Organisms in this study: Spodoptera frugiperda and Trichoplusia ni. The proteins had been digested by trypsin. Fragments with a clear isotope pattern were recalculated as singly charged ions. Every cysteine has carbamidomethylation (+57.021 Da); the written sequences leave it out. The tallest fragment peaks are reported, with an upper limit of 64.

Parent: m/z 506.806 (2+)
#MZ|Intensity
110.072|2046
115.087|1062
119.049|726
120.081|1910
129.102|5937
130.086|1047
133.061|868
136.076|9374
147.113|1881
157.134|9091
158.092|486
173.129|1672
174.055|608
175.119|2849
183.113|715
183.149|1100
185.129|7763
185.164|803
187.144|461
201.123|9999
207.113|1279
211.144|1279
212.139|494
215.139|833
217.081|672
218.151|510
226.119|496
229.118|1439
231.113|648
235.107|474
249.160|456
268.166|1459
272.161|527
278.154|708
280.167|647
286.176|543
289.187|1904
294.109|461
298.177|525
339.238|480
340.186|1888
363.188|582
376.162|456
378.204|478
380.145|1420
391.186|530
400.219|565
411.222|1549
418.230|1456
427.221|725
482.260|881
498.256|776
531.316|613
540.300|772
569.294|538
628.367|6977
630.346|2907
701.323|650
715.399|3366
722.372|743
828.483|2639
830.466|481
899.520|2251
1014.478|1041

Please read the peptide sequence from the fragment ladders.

Taking the precursor at m/z 506.806 with its charge of 2+, we get a neutral mass of 1011.597 Da.

Here is the y series, read from the C-terminus and starting from water plus a proton (19.018):
y1 147.113: +128.095 = K
y2 218.151: +71.038 = A
y3 289.187: +71.036 = A
y4 418.230: +129.043 = E
y5 531.316: +113.086 = L/I
y6 628.367: +97.051 = P
y7 715.399: +87.032 = S
y8 828.483: +113.084 = L/I
y9 899.520: +71.037 = A
Gap from the last y ion to MH+: 113.08 = L/I

The assignment is IALSPLEAAK, and calculation gives its mass as 1011.596 Da. Caveat: nothing in these steps tells L from I.

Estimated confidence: firm, 99%
Fragment assignments: 147.113 y1+, 218.151 y2+, 289.187 y3+, 418.230 y4+, 531.316 y5+, 628.367 y6+, 715.399 y7+, 828.483 y8+, 899.520 y9+, 185.129 b2+, 129.102 y1-H2O+, 130.086 y1-NH3+, 201.123 y2-NH3+, 272.161 y3-NH3+, 400.219 y4-H2O+, 157.134 a2+, 183.149 int PL-CO, 211.144 int PL, 280.167 int LSP-H2O, 298.177 int LSP, 340.186 int PLE, 411.222 int PLEA, 427.221 int SPLE, 482.260 int PLEAA